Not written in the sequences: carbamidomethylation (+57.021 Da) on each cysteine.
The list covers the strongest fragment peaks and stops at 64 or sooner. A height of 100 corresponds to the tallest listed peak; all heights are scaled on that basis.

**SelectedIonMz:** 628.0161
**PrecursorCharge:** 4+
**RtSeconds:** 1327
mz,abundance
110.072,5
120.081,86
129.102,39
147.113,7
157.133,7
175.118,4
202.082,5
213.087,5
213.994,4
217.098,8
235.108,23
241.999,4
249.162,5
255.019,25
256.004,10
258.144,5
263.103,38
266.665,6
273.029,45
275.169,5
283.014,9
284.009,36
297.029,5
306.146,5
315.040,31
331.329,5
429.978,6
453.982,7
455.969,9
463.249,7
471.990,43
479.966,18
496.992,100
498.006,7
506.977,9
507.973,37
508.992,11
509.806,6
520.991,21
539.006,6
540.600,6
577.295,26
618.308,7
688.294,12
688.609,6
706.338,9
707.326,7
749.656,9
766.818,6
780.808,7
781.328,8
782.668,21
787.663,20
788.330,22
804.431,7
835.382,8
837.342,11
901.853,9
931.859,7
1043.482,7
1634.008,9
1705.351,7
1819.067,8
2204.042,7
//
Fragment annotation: 147.113 (y1 +K), 275.169 (y2 +Q), 463.249 (y4 +ST), 577.295 (y5 +N), 706.338 (y6 +E), 835.382 (y7 +E), 787.663 (y21+++), 263.103 (b2 +FD), 837.342 (b15++), 901.853 (b16++ +E), 129.102 (y1-H2O), 258.144 (y2-NH3), 235.108 (a2), 306.146 (a3), 110.072 (immonium H), 120.081 (immonium F)
Putative peptide: FDALKDDDSGDHDQNEENSTQK isolated at M+1
Chance of being right: 0.90
Formula: C100H150N30O46; Theoretical neutral mass: 2507.0320 Da; Bond coverage: 8 of 21; From protein: Eukaryotic translation initiation factor 4E type 2 (EIF4E2, O60573); Residues: 5-26; Precursor neutral mass: 2508.035 Da (M+1 peak)

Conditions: Sample species: Homo sapiens. Proteolytic enzyme: trypsin. The fragments were produced by HCD.